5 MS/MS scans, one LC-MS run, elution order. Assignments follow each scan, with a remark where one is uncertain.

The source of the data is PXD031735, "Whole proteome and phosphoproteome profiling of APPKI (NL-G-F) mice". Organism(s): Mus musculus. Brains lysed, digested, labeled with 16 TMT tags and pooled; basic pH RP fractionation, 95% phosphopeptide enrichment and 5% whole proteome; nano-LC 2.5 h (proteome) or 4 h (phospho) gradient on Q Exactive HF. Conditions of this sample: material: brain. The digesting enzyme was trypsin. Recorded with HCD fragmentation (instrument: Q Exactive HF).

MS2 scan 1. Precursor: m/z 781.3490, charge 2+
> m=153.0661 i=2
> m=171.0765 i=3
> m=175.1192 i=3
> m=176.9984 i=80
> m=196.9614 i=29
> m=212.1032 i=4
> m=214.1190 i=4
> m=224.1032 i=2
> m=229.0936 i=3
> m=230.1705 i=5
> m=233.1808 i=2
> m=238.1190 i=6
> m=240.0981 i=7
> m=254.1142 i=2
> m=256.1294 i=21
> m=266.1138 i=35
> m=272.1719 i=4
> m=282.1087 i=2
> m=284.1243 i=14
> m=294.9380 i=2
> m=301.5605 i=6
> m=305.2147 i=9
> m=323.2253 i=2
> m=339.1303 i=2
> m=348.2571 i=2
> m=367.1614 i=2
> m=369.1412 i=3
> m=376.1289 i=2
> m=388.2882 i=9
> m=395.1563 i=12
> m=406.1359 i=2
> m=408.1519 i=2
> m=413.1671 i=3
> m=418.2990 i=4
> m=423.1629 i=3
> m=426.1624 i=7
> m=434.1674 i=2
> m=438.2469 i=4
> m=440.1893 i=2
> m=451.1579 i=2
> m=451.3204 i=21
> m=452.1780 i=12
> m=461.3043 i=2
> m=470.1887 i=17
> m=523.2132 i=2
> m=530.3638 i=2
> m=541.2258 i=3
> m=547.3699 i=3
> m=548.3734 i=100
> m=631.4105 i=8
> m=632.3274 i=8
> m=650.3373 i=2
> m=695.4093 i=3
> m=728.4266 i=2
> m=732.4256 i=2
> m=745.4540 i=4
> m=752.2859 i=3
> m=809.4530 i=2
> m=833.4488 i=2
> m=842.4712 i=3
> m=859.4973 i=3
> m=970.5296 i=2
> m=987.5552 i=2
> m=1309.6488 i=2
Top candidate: (ac)-AST(ph)EGANNM(ox)PK(tmtpro) - 85%; or (ac)-AS(ph)TEGANNM(ox)PK(tmtpro) - 15%
Positional isomers that this scan does not fully resolve.
Modifications: acetylation on the N-terminus, phosphorylation on T3, oxidation on M9 and a TMTpro tag on K11
Theoretical neutral mass: 1560.6816 Da
Marked peaks (best match):
> m=153.0661 i=2 "?"
> m=171.0765 i=3 "?"
> m=175.1192 i=3 "?"
> m=176.9984 i=80 "?"
> m=196.9614 i=29 "?"
> m=212.1032 i=4 "?"
> m=214.1190 i=4 "?"
> m=224.1032 i=2 "?"
> m=229.0936 i=3 "?"
> m=230.1705 i=5 "?"
> m=233.1808 i=2 "?"
> m=238.1190 i=6 "?"
> m=240.0981 i=7 "?"
> m=254.1142 i=2 "?"
> m=256.1294 i=21 "?"
> m=266.1138 i=35 "?"
> m=272.1719 i=4 "?"
> m=282.1087 i=2 "?"
> m=284.1243 i=14 "b3-98"
> m=294.9380 i=2 "?"
> m=301.5605 i=6 "?"
> m=305.2147 i=9 "whole tag"
> m=323.2253 i=2 "?"
> m=339.1303 i=2 "?"
> m=348.2571 i=2 "?"
> m=367.1614 i=2 "?"
> m=369.1412 i=3 "?"
> m=376.1289 i=2 "internal NNM(ox)"
> m=388.2882 i=9 "?"
> m=395.1563 i=12 "?"
> m=406.1359 i=2 "?"
> m=408.1519 i=2 "?"
> m=413.1671 i=3 "b4-98"
> m=418.2990 i=4 "?"
> m=423.1629 i=3 "?"
> m=426.1624 i=7 "?"
> m=434.1674 i=2 "?"
> m=438.2469 i=4 "?"
> m=440.1893 i=2 "?"
> m=451.1579 i=2 "?"
> m=451.3204 i=21 "y1"
> m=452.1780 i=12 "?"
> m=461.3043 i=2 "?"
> m=470.1887 i=17 "b5-98"
> m=523.2132 i=2 "?"
> m=530.3638 i=2 "y2-18"
> m=541.2258 i=3 "b6-98"
> m=547.3699 i=3 "?"
> m=548.3734 i=100 "y2"
> m=631.4105 i=8 "y3-64"
> m=632.3274 i=8 "y9-98(2+)"
> m=650.3373 i=2 "?"
> m=695.4093 i=3 "y3"
> m=728.4266 i=2 "?"
> m=732.4256 i=2 "?"
> m=745.4540 i=4 "y4-64"
> m=752.2859 i=3 "?"
> m=809.4530 i=2 "y4"
> m=833.4488 i=2 "?"
> m=842.4712 i=3 "?"
> m=859.4973 i=3 "y5-64"
> m=970.5296 i=2 "?"
> m=987.5552 i=2 "y7-64"
> m=1309.6488 i=2 "?"

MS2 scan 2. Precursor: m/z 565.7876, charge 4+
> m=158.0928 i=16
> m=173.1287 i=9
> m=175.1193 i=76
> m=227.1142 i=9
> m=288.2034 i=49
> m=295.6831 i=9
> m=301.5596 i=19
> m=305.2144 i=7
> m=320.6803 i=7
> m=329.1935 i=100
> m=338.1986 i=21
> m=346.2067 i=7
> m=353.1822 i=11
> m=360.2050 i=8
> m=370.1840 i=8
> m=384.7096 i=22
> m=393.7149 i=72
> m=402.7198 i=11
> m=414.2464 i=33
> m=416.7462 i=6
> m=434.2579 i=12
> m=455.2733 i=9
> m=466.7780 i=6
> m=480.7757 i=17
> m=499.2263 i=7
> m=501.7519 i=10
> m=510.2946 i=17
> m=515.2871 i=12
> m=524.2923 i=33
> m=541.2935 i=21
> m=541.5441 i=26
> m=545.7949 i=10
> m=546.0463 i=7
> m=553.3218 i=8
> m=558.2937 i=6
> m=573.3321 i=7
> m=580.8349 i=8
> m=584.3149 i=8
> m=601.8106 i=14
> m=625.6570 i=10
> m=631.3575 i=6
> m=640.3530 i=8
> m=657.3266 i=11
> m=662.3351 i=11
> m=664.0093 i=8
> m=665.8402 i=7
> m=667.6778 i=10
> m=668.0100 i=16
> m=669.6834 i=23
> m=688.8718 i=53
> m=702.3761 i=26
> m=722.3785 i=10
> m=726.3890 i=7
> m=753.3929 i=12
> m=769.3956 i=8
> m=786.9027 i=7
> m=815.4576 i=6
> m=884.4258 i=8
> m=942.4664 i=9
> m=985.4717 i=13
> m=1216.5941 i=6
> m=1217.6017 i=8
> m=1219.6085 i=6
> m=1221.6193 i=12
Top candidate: (tmtpro)-EREIQSITDESRGS(ph)IR - 95%
Modifications: a TMTpro tag on the N-terminus and phosphorylation on S14
Theoretical neutral mass: 2259.1181 Da
Marked peaks:
> m=158.0928 i=16 "y1-17"
> m=173.1287 i=9 "?"
> m=175.1193 i=76 "y1"
> m=227.1142 i=9 "?"
> m=288.2034 i=49 "y2"
> m=295.6831 i=9 "b2(2+)"
> m=301.5596 i=19 "?"
> m=305.2144 i=7 "whole tag"
> m=320.6803 i=7 "?"
> m=329.1935 i=100 "y6-98(2+)"
> m=338.1986 i=21 "?"
> m=346.2067 i=7 "?"
> m=353.1822 i=11 "?"
> m=360.2050 i=8 "b3(2+)"
> m=370.1840 i=8 "?"
> m=384.7096 i=22 "?"
> m=393.7149 i=72 "y7-98(2+)"
> m=402.7198 i=11 "?"
> m=414.2464 i=33 "y4-98"
> m=416.7462 i=6 "b4(2+)"
> m=434.2579 i=12 "b1"
> m=455.2733 i=9 "?"
> m=466.7780 i=6 "?"
> m=480.7757 i=17 "b5(2+)"
> m=499.2263 i=7 "?"
> m=501.7519 i=10 "y9-98(2+)"
> m=510.2946 i=17 "?"
> m=515.2871 i=12 "b6-18(2+)"
> m=524.2923 i=33 "b6(2+)"
> m=541.2935 i=21 "parent-98(4+)"
> m=541.5441 i=26 "parent-98(4+) iso1"
> m=545.7949 i=10 "?"
> m=546.0463 i=7 "?"
> m=553.3218 i=8 "?"
> m=558.2937 i=6 "y10-98(2+)"
> m=573.3321 i=7 "b2-17"
> m=580.8349 i=8 "b7(2+)"
> m=584.3149 i=8 "?"
> m=601.8106 i=14 "y11-98(2+)"
> m=625.6570 i=10 "?"
> m=631.3575 i=6 "b8(2+)"
> m=640.3530 i=8 "?"
> m=657.3266 i=11 "?"
> m=662.3351 i=11 "?"
> m=664.0093 i=8 "?"
> m=665.8402 i=7 "y12-98(2+)"
> m=667.6778 i=10 "?"
> m=668.0100 i=16 "?"
> m=669.6834 i=23 "?"
> m=688.8718 i=53 "b9(2+)"
> m=702.3761 i=26 "b3-17"
> m=722.3785 i=10 "y13-98(2+)"
> m=726.3890 i=7 "?"
> m=753.3929 i=12 "b10(2+)"
> m=769.3956 i=8 "?"
> m=786.9027 i=7 "y14-98(2+)"
> m=815.4576 i=6 "b4-17"
> m=884.4258 i=8 "?"
> m=942.4664 i=9 "?"
> m=985.4717 i=13 "?"
> m=1216.5941 i=6 "?"
> m=1217.6017 i=8 "?"
> m=1219.6085 i=6 "?"
> m=1221.6193 i=12 "?"

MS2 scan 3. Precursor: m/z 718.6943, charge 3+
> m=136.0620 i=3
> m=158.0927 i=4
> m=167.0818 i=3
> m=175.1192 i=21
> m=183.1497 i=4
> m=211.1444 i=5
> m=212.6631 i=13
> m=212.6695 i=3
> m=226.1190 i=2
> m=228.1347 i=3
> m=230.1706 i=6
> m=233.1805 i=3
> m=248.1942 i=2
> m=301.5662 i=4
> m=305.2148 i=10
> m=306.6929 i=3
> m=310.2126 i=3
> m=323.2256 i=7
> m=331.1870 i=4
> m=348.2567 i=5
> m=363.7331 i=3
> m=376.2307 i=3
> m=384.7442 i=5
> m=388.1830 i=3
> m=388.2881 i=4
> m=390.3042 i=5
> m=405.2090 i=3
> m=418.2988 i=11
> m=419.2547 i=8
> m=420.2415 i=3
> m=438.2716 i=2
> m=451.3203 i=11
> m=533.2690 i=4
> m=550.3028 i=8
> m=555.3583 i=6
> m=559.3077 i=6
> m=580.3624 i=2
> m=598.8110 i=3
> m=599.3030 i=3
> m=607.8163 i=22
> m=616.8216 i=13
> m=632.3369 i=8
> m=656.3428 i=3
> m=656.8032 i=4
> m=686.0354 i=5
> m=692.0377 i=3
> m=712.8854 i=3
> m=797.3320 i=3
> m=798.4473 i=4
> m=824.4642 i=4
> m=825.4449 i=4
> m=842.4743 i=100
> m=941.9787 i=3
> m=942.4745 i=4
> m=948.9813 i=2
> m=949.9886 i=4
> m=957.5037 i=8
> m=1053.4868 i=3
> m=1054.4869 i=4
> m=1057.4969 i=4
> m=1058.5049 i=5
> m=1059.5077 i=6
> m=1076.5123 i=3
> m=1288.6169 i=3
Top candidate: (tmtpro)-LHGRS(ph)FDDPIVQTER - 99%
Modifications: a TMTpro tag on the N-terminus and phosphorylation on S5
Theoretical neutral mass: 2153.0591 Da
Marked peaks:
> m=136.0620 i=3 "?"
> m=158.0927 i=4 "y1-17"
> m=167.0818 i=3 "?"
> m=175.1192 i=21 "y1"
> m=183.1497 i=4 "internal PI-28"
> m=211.1444 i=5 "internal PI"
> m=212.6631 i=13 "?"
> m=212.6695 i=3 "?"
> m=226.1190 i=2 "?"
> m=228.1347 i=3 "internal VQ"
> m=230.1706 i=6 "?"
> m=233.1805 i=3 "?"
> m=248.1942 i=2 "?"
> m=301.5662 i=4 "?"
> m=305.2148 i=10 "whole tag"
> m=306.6929 i=3 "b3(2+)"
> m=310.2126 i=3 "internal PIV"
> m=323.2256 i=7 "?"
> m=331.1870 i=4 "?"
> m=348.2567 i=5 "?"
> m=363.7331 i=3 "?"
> m=376.2307 i=3 "b4-17(2+)"
> m=384.7442 i=5 "b4(2+)"
> m=388.1830 i=3 "y3-17"
> m=388.2881 i=4 "?"
> m=390.3042 i=5 "a1"
> m=405.2090 i=3 "y3"
> m=418.2988 i=11 "b1"
> m=419.2547 i=8 "b5-98(2+)"
> m=420.2415 i=3 "?"
> m=438.2716 i=2 "internal PIVQ"
> m=451.3203 i=11 "?"
> m=533.2690 i=4 "y4"
> m=550.3028 i=8 "b7-98(2+)"
> m=555.3583 i=6 "b2"
> m=559.3077 i=6 "?"
> m=580.3624 i=2 "?"
> m=598.8110 i=3 "?"
> m=599.3030 i=3 "?"
> m=607.8163 i=22 "b8-98(2+)"
> m=616.8216 i=13 "?"
> m=632.3369 i=8 "y5"
> m=656.3428 i=3 "b9-98(2+)"
> m=656.8032 i=4 "b8(2+)"
> m=686.0354 i=5 "parent-98(3+)"
> m=692.0377 i=3 "?"
> m=712.8854 i=3 "b10-98(2+)"
> m=797.3320 i=3 "?"
> m=798.4473 i=4 "?"
> m=824.4642 i=4 "y7-18"
> m=825.4449 i=4 "y7-17"
> m=842.4743 i=100 "y7"
> m=941.9787 i=3 "?"
> m=942.4745 i=4 "?"
> m=948.9813 i=2 "?"
> m=949.9886 i=4 "?"
> m=957.5037 i=8 "y8"
> m=1053.4868 i=3 "?"
> m=1054.4869 i=4 "?"
> m=1057.4969 i=4 "?"
> m=1058.5049 i=5 "?"
> m=1059.5077 i=6 "?"
> m=1076.5123 i=3 "?"
> m=1288.6169 i=3 "y11-98"

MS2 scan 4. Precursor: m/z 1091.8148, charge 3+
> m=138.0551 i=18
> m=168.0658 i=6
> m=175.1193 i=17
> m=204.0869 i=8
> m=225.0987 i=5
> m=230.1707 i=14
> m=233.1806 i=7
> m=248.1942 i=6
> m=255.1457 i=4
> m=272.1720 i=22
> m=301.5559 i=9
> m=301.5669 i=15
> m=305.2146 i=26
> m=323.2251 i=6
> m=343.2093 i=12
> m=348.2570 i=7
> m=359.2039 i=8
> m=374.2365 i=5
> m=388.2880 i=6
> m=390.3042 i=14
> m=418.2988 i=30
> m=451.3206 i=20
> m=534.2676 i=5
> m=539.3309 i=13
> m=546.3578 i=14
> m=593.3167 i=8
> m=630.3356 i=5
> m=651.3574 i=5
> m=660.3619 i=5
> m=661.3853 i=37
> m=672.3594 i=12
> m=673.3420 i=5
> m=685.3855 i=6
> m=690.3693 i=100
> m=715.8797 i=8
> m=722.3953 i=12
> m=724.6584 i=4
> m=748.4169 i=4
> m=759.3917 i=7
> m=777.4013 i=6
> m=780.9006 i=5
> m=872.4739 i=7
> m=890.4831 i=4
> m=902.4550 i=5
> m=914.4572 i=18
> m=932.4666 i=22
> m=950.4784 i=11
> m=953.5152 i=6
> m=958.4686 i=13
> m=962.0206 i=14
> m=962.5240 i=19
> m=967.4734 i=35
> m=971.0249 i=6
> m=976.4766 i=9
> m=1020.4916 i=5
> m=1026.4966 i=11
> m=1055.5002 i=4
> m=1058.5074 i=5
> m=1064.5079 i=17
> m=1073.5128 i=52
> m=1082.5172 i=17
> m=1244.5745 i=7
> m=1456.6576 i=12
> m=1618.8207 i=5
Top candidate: (tmtpro)-LQDSS(ph)DPDTGSEEEVSSRLS(ph)PPHSPR - 50%; or (tmtpro)-LQDSS(ph)DPDTGSEEEVS(ph)SRLSPPHSPR - 20%; or (tmtpro)-LQDSS(ph)DPDTGSEEEVSS(ph)RLSPPHSPR - 20%
Positional isomers that this scan does not fully resolve.
Marked peaks (best match):
> m=138.0551 i=18 "?"
> m=168.0658 i=6 "?"
> m=175.1193 i=17 "y1"
> m=204.0869 i=8 "?"
> m=225.0987 i=5 "internal HS"
> m=230.1707 i=14 "?"
> m=233.1806 i=7 "?"
> m=248.1942 i=6 "?"
> m=255.1457 i=4 "y2-17"
> m=272.1720 i=22 "y2"
> m=301.5559 i=9 "?"
> m=301.5669 i=15 "?"
> m=305.2146 i=26 "whole tag"
> m=323.2251 i=6 "?"
> m=343.2093 i=12 "?"
> m=348.2570 i=7 "?"
> m=359.2039 i=8 "y3"
> m=374.2365 i=5 "?"
> m=388.2880 i=6 "?"
> m=390.3042 i=14 "a1"
> m=418.2988 i=30 "b1"
> m=451.3206 i=20 "?"
> m=534.2676 i=5 "?"
> m=539.3309 i=13 "?"
> m=546.3578 i=14 "b2"
> m=593.3167 i=8 "y5"
> m=630.3356 i=5 "?"
> m=651.3574 i=5 "y12-98(2+)"
> m=660.3619 i=5 "?"
> m=661.3853 i=37 "b3"
> m=672.3594 i=12 "y6-18"
> m=673.3420 i=5 "y6-17"
> m=685.3855 i=6 "?"
> m=690.3693 i=100 "y6"
> m=715.8797 i=8 "y13-98(2+)"
> m=722.3953 i=12 "?"
> m=724.6584 i=4 "?"
> m=748.4169 i=4 "b4"
> m=759.3917 i=7 "y7-98"
> m=777.4013 i=6 "?"
> m=780.9006 i=5 "?"
> m=872.4739 i=7 "y8-98"
> m=890.4831 i=4 "?"
> m=902.4550 i=5 "?"
> m=914.4572 i=18 "?"
> m=932.4666 i=22 "b6-98"
> m=950.4784 i=11 "?"
> m=953.5152 i=6 "?"
> m=958.4686 i=13 "?"
> m=962.0206 i=14 "?"
> m=962.5240 i=19 "?"
> m=967.4734 i=35 "y18-98(2+)"
> m=971.0249 i=6 "?"
> m=976.4766 i=9 "?"
> m=1020.4916 i=5 "?"
> m=1026.4966 i=11 "?"
> m=1055.5002 i=4 "?"
> m=1058.5074 i=5 "?"
> m=1064.5079 i=17 "?"
> m=1073.5128 i=52 "y20-98(2+)"
> m=1082.5172 i=17 "?"
> m=1244.5745 i=7 "?"
> m=1456.6576 i=12 "?"
> m=1618.8207 i=5 "?"

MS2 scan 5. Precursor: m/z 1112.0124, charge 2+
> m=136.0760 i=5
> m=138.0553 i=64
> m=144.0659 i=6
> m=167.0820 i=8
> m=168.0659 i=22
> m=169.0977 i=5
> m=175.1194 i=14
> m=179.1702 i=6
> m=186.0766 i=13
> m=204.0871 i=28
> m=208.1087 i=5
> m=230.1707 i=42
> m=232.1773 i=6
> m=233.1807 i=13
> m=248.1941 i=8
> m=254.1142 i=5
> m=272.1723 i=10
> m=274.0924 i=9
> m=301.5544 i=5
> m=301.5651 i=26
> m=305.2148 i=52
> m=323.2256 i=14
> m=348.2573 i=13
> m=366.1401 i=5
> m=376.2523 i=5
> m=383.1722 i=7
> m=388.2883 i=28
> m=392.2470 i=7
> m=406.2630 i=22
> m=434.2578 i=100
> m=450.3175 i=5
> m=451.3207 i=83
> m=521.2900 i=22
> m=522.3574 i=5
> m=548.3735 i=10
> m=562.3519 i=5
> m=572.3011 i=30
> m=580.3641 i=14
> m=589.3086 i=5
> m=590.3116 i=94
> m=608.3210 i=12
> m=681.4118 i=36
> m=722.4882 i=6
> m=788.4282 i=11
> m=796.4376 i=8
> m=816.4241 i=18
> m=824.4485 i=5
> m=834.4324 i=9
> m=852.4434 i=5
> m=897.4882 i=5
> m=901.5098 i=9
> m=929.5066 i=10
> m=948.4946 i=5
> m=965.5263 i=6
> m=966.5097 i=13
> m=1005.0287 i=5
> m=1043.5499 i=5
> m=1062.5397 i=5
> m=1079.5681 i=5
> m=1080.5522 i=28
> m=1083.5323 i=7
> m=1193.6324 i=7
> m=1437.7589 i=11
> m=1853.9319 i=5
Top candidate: (tmtpro)-ESS(ph)PFINS(ph)TDTEK(tmtpro) - 95%
Modifications: a TMTpro tag on the N-terminus, phosphorylation on S3, phosphorylation on S8 and a TMTpro tag on K13
Theoretical neutral mass: 2222.0042 Da
Marked peaks:
> m=136.0760 i=5 "?"
> m=138.0553 i=64 "?"
> m=144.0659 i=6 "?"
> m=167.0820 i=8 "?"
> m=168.0659 i=22 "?"
> m=169.0977 i=5 "?"
> m=175.1194 i=14 "?"
> m=179.1702 i=6 "?"
> m=186.0766 i=13 "?"
> m=204.0871 i=28 "?"
> m=208.1087 i=5 "?"
> m=230.1707 i=42 "?"
> m=232.1773 i=6 "?"
> m=233.1807 i=13 "?"
> m=248.1941 i=8 "?"
> m=254.1142 i=5 "?"
> m=272.1723 i=10 "?"
> m=274.0924 i=9 "?"
> m=301.5544 i=5 "?"
> m=301.5651 i=26 "?"
> m=305.2148 i=52 "whole tag"
> m=323.2256 i=14 "?"
> m=348.2573 i=13 "?"
> m=366.1401 i=5 "?"
> m=376.2523 i=5 "?"
> m=383.1722 i=7 "?"
> m=388.2883 i=28 "?"
> m=392.2470 i=7 "?"
> m=406.2630 i=22 "a1"
> m=434.2578 i=100 "b1"
> m=450.3175 i=5 "?"
> m=451.3207 i=83 "y1"
> m=521.2900 i=22 "b2"
> m=522.3574 i=5 "?"
> m=548.3735 i=10 "?"
> m=562.3519 i=5 "y2-18"
> m=572.3011 i=30 "?"
> m=580.3641 i=14 "y2"
> m=589.3086 i=5 "?"
> m=590.3116 i=94 "b3-98"
> m=608.3210 i=12 "?"
> m=681.4118 i=36 "y3"
> m=722.4882 i=6 "?"
> m=788.4282 i=11 "?"
> m=796.4376 i=8 "y4"
> m=816.4241 i=18 "?"
> m=824.4485 i=5 "?"
> m=834.4324 i=9 "b5-98"
> m=852.4434 i=5 "?"
> m=897.4882 i=5 "y5"
> m=901.5098 i=9 "?"
> m=929.5066 i=10 "?"
> m=948.4946 i=5 "?"
> m=965.5263 i=6 "?"
> m=966.5097 i=13 "y6-98"
> m=1005.0287 i=5 "?"
> m=1043.5499 i=5 "?"
> m=1062.5397 i=5 "?"
> m=1079.5681 i=5 "?"
> m=1080.5522 i=28 "y7-98"
> m=1083.5323 i=7 "?"
> m=1193.6324 i=7 "y8-98"
> m=1437.7589 i=11 "y10-98"
> m=1853.9319 i=5 "?"